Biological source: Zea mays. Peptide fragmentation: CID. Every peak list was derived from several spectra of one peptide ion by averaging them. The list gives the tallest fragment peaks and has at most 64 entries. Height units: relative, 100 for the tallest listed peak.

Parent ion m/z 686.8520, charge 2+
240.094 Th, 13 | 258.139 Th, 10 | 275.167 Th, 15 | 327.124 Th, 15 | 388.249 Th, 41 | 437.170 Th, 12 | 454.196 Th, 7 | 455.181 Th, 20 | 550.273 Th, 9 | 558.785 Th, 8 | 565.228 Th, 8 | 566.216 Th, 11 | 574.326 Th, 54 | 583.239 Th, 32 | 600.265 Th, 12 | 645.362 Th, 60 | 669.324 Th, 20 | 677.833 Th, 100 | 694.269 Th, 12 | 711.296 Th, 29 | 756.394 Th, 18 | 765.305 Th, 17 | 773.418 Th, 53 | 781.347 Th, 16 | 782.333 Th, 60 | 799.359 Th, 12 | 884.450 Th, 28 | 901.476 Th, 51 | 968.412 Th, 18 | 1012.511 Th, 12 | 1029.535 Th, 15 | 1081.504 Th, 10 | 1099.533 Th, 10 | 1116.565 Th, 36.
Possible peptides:
1) QQSQQQAWLQK, probability 99%
PTMs: none
Intensity explained: 89%
Bonds covered: 8 of 10
Order not fixed by the main ion series: Q10-K11
What each peak is:
m/z 240.094: b2-NH3
m/z 258.139: y2-NH3
m/z 275.167: y2
m/z 327.124: b3-NH3
m/z 388.249: y3
m/z 454.196: b4-H2O
m/z 455.181: b4-NH3
m/z 550.273: y9-NH3++
m/z 558.785: y9++
m/z 574.326: y4
m/z 583.239: b5-NH3
m/z 600.265: b5
m/z 645.362: y5
m/z 677.833: precursor-H2O++
m/z 711.296: b6-NH3
m/z 756.394: y6-NH3
m/z 773.418: y6
m/z 781.347: b7-H2O
m/z 782.333: b7-NH3
m/z 799.359: b7
m/z 884.450: y7-NH3
m/z 901.476: y7
m/z 968.412: b8-NH3
m/z 1012.511: y8-NH3
m/z 1029.535: y8
m/z 1099.533: y9-NH3
m/z 1116.565: y9